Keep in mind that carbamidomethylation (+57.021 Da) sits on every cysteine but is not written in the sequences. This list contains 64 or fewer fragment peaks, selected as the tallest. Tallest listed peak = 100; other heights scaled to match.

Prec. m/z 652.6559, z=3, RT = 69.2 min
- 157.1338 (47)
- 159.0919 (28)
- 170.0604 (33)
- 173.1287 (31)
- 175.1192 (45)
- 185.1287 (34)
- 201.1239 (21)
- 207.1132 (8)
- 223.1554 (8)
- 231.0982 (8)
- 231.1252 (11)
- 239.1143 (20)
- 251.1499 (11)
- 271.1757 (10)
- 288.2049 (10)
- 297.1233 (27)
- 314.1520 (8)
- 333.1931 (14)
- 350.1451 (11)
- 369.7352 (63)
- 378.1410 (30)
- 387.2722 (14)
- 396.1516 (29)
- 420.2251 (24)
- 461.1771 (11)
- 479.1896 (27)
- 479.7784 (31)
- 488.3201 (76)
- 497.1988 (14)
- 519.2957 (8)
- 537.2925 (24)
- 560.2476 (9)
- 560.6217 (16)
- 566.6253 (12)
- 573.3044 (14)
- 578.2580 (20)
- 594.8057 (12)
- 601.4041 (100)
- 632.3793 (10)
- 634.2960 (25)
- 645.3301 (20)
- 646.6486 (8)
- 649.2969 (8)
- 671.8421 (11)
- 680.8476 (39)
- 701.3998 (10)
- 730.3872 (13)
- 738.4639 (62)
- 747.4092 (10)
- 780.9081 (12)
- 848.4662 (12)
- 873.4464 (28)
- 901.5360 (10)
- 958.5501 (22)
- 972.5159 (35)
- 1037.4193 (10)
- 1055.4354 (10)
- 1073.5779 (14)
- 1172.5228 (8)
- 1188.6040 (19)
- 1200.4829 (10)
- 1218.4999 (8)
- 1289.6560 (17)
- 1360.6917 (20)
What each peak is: 175.1192 [y1 +R] | 288.2049 [y2 +L] | 387.2722 [y3 +V] | 488.3201 [y4 +T] | 601.4041 [y5 +L] | 738.4639 [y6 +H] | 369.7352 [y6^2] | 901.5360 [y7 +Y] | 958.5501 [y8 +G] | 479.7784 [y8^2] | 1073.5779 [y9 +D] | 537.2925 [y9^2] | 1188.6040 [y10 +D] | 594.8057 [y10^2] | 1289.6560 [y11 +T] | 645.3301 [y11^2] | 1360.6917 [y12 +A] | 680.8476 [y12^2] | 730.3872 [y13^2 +V] | 780.9081 [y14^2 +T] | 566.6253 [y15^3 +H] | 396.1516 [b3 +EEH] | 497.1988 [b4 +T] | 1055.4354 [b10] | 1218.4999 [b11 +Y] | 271.1757 [y2-NH3] | 671.8421 [y12-H2O^2] | 378.1410 [b3-H2O] | 479.1896 [b4-H2O] | 578.2580 [b5-H2O] | 649.2969 [b6-H2O] | 1037.4193 [b10-H2O] | 1200.4829 [b11-H2O] | 231.0982 [a2] | 646.6486 [p-H2O^3] | 173.1287 [int(TV-CO)] | 201.1239 [int(TV)] | 223.1554 [int(HL-CO)] | 239.1143 [int(HT)] | 251.1499 [int(HL)]
Hits:
1) EEHTVATDDGYHLTVLR - 0.99
Modifications: none
Bonds covered: 15 of 16
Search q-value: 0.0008
Protein: Egg-specific protein (693022, Q17219)
Taxon: Bombyx mori
Neutral mass: 1954.946 Da
Termini: one end was not made by the enzyme
Residues the ladder does not order: none

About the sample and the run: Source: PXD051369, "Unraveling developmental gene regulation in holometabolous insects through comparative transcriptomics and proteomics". The sample was sourced from Bombyx mori. Sample details: material: whole animal; time: egg, freshly laid (white); stage: egg. Proteins were cut into peptides with trypsin. Acquisition details: instrument Orbitrap Exploris 480, fragmentation HCD.